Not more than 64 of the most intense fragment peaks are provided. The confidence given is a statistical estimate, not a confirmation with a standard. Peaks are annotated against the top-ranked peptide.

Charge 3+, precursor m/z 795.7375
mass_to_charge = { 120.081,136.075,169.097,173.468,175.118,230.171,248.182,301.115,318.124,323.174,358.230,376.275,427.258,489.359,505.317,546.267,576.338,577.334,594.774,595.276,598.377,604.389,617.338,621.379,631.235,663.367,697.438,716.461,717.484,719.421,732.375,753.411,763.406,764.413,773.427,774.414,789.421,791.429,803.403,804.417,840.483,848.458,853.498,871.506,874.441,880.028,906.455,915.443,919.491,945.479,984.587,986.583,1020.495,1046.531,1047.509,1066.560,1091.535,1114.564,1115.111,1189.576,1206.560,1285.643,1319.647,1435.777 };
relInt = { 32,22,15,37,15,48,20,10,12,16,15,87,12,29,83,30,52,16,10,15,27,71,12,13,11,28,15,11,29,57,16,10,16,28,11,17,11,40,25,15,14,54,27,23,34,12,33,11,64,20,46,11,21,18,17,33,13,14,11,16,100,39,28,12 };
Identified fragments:
| m/z | ion |
|---|---|
| 376.275 | y1 +K[TMT6plex] |
| 505.317 | y2 +E |
| 604.389 | y3 +V |
| 719.421 | y4 +D |
| 848.458 | y5 +E |
| 919.491 | y6 +A |
| 1066.560 | y7 +F |
| 358.230 | b1 +[TMT6plex]-Q |
| 576.338 | b3 +FA |
| 663.367 | b4 +S |
| 791.429 | b5 +Q |
| 906.455 | b6 +D |
| 1020.495 | b7 +N |
| 1091.535 | b8 +A |
| 1206.560 | b9 +D |
| 1319.647 | b10 +L |
| 301.115 | DNA internal |
| 120.081 | imm F |
| 230.171 | intact tag |
Interpretation: [TMT6plex]-QFASQDNADLFAEDVEK[TMT6plex]
Match probability: 99%
Modifications: a TMT 6/10/11-plex tag on the N-terminus and a TMT 6/10/11-plex tag on K17
Chemical formula: C99[13C]8H163N23[15N]2O36
Monoisotopic mass: 2384.1902 Da
Bond coverage: 15 of 16
Protein: Uncharacterized protein (CHLRE_03g146487v5, A8J2W2)
Residues: 1025-1041
Residues the ladder does not order: F2-A3

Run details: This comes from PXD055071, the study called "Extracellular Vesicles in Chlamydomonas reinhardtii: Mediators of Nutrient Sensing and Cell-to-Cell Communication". The sample under study is from Chlamydomonas reinhardtii. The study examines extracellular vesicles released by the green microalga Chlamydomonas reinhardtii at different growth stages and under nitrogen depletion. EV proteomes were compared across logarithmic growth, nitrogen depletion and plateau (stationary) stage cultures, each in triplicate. Sample details: material: extracellular vesicles from culture medium. The peptides result from digestion with trypsin. Fragmentation was carried out by HCD, with Orbitrap Fusion as the instrument.